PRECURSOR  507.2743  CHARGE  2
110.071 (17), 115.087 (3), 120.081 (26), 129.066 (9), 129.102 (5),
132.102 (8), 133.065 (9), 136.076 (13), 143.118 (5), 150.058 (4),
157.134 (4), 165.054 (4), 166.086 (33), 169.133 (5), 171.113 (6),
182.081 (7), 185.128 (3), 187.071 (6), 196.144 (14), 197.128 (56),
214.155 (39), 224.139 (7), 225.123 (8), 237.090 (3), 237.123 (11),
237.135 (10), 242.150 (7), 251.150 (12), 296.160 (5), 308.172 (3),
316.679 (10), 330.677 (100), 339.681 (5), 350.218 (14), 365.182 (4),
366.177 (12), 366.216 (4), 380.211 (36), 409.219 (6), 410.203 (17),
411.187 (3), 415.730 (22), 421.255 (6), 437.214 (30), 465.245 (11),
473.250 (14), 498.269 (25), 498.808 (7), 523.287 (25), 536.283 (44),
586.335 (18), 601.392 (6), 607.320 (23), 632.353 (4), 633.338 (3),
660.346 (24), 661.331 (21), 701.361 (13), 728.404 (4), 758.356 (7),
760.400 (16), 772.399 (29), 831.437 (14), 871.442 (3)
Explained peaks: 330.68 b6-18^2 | 214.16 a2 | 380.21 b7-18^2 | 166.09 y1 | 437.21 internal ADIH | 772.40 y7 | 120.08 F immonium | 523.29 b5-18 | 498.27 parent-18^2 | 660.35 b6-18 | 415.73 b8-18^2 | 661.33 b6-17 | 586.34 y5 | 410.20 b4-18 | 110.07 H immonium | 760.40 b7-17 | 831.44 b8-17 | 350.22 internal IHV | 473.25 y4 | 701.36 y6 | 366.18 internal DIH | 251.15 internal IH | 465.25 internal DIHV | 237.12 y2 | 237.14 internal HV | 225.12 b2-17 | 242.15 b2 | 224.14 b2-18 | 421.26 internal IHVA | 171.11 internal VA | 187.07 internal AD | 296.16 b3-17 | 339.68 b6^2 | 143.12 internal VA-28 | 157.13 internal IA-28 | 308.17 internal HVA | 411.19 b4-17 | 185.13 internal IA
Candidate: QIADIHVAF, near certain, 99%
Modified residues: none; Formula: C47H72N12O13; Theoretical neutral mass: 1012.5342 Da; Precursor mass error: -0.1 ppm; Cleavages seen: 7 of 8; Neutral mass: 1012.534 Da

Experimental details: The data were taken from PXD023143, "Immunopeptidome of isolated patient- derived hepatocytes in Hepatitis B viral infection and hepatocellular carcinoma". Taxonomy: Homo sapiens. These are peptides measured without any protease digest. The peptide ions were fragmented by HCD; the mass spectrometer was Orbitrap Fusion Lumos.